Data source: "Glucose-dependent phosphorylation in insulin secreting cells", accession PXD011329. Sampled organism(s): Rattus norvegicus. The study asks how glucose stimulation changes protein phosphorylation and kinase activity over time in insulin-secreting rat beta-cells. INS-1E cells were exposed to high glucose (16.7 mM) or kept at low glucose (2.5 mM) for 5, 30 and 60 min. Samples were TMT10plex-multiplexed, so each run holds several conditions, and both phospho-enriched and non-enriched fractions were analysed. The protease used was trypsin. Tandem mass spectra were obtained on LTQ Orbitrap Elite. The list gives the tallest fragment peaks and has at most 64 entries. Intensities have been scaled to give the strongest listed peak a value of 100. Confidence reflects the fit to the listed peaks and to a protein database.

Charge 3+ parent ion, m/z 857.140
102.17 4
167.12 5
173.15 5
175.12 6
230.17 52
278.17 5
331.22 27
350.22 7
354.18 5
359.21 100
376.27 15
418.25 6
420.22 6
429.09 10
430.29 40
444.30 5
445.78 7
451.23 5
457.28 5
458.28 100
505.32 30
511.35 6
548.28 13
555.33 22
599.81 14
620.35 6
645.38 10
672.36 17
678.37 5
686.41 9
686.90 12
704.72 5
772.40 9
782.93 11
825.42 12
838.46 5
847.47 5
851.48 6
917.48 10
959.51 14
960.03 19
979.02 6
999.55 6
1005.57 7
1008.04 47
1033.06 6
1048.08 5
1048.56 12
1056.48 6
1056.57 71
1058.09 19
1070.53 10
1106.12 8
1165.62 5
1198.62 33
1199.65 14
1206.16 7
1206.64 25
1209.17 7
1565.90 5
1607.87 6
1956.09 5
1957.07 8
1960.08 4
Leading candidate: [TMT6plex]-EVPPPQQPLRPPSPAEDEK[TMT6plex]
Est. probability: 99%
Mods: a TMT 6/10/11-plex tag on the N-terminus and a TMT 6/10/11-plex tag on K19
Molecular formula: C109[13C]8H187N27[15N]2O35
Calculated monoisotopic mass: 2568.3953 Da
Matched intensity: 66%
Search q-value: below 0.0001
Protein match: Glucosidase 2 subunit beta (Prkcsh, F7EM53)
Location: 334-352
Protein's organism: Rattus norvegicus
Stretches of unproven order: P5-Q7, P8-R10, P14-E16
Marked peaks:
376.27,y1
505.32,y2
620.35,y3
917.48,y6
1198.62,y9
599.81,y9 2+
782.93,y12 2+
959.51,y15 2+
1008.04,y16 2+
672.36,y16 3+
1056.57,y17 2+
359.21,b1
458.28,b2
555.33,b3
1565.90,b12
331.22,a1
430.29,a2
354.18,int PQQ
420.22,int PPPQ
451.23,int PPQQ
548.28,int PPPQQ
230.17,cleaved tag